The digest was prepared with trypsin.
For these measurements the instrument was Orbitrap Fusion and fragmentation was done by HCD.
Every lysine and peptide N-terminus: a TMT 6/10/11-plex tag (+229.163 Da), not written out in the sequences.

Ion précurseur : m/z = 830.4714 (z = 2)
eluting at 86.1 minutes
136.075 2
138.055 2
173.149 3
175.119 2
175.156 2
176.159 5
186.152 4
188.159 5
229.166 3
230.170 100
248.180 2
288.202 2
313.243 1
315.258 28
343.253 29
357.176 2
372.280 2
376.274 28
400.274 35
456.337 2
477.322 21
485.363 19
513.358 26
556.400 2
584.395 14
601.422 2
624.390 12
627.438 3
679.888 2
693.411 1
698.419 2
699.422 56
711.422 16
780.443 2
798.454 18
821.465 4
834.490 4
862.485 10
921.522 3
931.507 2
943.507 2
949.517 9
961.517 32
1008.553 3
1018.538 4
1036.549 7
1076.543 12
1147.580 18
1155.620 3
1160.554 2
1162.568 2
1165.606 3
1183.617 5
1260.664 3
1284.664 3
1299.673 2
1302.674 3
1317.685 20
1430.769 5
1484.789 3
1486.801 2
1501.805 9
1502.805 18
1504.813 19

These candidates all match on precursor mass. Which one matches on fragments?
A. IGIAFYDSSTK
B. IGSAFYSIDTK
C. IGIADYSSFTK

Option C. Counting the matched b and y ions gives 12 for A, 8 for B and 20 for C.

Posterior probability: 99%
Fragment ions: 136.075: immonium Y, 230.170: cleaved tag, 315.258: a1, 343.253: b1, 357.176: internal GIAD, 372.280: a2, 376.274: y1, 400.274: b2, 477.322: y2, 485.363: a3, 513.358: b3, 556.400: a4, 584.395: b4, 624.390: y3, 693.411: y4-H2O, 699.422: b5, 711.422: y4, 780.443: y5-H2O, 798.454: y5, 821.465: p-H2O^2+, 834.490: a6, 862.485: b6, 921.522: a7, 931.507: b7-H2O, 943.507: y6-H2O, 949.517: b7, 961.517: y6, 1008.553: a8, 1018.538: b8-H2O, 1036.549: b8, 1076.543: y7, 1147.580: y8, 1155.620: a9, 1165.606: b9-H2O, 1183.617: b9, 1260.664: y9, 1284.664: b10, 1299.673: y10-H2O, 1317.685: y10